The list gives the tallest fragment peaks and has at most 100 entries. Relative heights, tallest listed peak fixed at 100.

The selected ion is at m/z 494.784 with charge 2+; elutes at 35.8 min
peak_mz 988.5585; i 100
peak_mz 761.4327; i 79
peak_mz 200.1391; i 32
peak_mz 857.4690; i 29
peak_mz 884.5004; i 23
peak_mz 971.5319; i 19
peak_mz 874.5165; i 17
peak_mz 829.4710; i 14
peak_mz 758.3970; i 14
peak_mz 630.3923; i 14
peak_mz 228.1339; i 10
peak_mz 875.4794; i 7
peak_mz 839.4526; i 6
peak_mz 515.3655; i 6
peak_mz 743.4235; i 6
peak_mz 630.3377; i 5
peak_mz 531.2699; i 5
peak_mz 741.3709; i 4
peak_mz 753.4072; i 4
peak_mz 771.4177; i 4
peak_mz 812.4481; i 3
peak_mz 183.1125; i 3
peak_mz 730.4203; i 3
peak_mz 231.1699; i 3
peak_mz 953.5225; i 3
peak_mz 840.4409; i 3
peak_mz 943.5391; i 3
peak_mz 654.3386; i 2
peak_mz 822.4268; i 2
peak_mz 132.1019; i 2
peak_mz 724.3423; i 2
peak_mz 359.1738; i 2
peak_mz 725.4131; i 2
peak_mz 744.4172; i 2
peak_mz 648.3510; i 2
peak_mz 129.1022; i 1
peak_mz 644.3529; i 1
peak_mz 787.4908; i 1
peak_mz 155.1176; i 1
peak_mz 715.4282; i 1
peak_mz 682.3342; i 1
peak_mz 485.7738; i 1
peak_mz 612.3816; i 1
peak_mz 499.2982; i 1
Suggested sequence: NLMDRKVL (almost certain)
Mods: none
Monoisotopic mass: 987.5535 Da
Backbone bonds with an ion: 6 of 7
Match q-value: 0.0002
From protein: Zinc finger CCCH-type antiviral protein 1 (ZC3HAV1, Q7Z2W4)
Location: 192-199
Taxon: Homo sapiens
Matched peaks:
988.5585  p
761.4327  y6
200.1391  a2
857.4690  b7
874.5165  y7
829.4710  a7
758.3970  b6
630.3923  y5
228.1339  b2
839.4526  b7-H2O
515.3655  y4
743.4235  y6-H2O
531.2699  internal MDRK
741.3709  b6-NH3
231.1699  y2
840.4409  b7-NH3
132.1019  y1
359.1738  b3
485.7738  p-H2O²⁺
612.3816  y5-H2O
499.2982  internal DRKV

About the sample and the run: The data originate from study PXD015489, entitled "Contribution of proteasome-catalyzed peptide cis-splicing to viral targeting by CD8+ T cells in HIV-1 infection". The biological material was derived from Homo sapiens. The peptides went into the measurement without being digested by a protease. Spectra were acquired on Orbitrap Fusion Lumos.